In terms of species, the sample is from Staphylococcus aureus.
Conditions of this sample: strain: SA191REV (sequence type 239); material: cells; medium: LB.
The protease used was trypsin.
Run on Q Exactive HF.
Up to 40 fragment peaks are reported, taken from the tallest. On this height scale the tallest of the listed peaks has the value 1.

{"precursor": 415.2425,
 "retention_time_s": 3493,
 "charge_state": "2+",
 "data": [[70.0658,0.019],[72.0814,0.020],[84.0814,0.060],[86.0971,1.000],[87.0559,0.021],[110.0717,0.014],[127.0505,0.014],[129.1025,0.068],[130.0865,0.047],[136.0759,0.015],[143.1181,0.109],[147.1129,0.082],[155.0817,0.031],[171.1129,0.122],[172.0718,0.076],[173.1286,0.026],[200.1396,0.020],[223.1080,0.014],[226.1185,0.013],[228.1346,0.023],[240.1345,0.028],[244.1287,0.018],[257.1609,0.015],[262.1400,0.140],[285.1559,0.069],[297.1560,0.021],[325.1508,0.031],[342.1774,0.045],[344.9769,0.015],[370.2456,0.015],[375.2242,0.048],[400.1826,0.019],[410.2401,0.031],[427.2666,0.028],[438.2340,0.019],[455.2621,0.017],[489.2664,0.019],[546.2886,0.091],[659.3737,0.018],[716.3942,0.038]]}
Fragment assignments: [(84.0814, "imm. K-NH3"), (86.0971, "imm. L/I"), (87.0559, "imm. N"), (129.1025, "y1-H2O"), (130.0865, "y1-NH3"), (143.1181, "a2"), (147.1129, "y1"), (171.1129, "b2"), (172.0718, "int(GN)"), (200.1396, "int(NI-CO)"), (228.1346, "int(NI)"), (244.1287, "y2-H2O"), (262.1400, "y2"), (285.1559, "int(LGN)"), (342.1774, "int(GLGN)"), (375.2242, "y3"), (400.1826, "int(GNID)"), (427.2666, "a5"), (438.2340, "b5-NH3"), (455.2621, "b5"), (489.2664, "y4"), (546.2886, "y5"), (659.3737, "y6"), (716.3942, "y7")]
Suggested sequence: LGLGNIDK, 0.99
Modifications: none
Precursor error: -0.1 ppm
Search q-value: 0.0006
From protein: Phosphopentomutase (deoB, P63925)
Species: Staphylococcus aureus
Measured neutral mass: 828.470 Da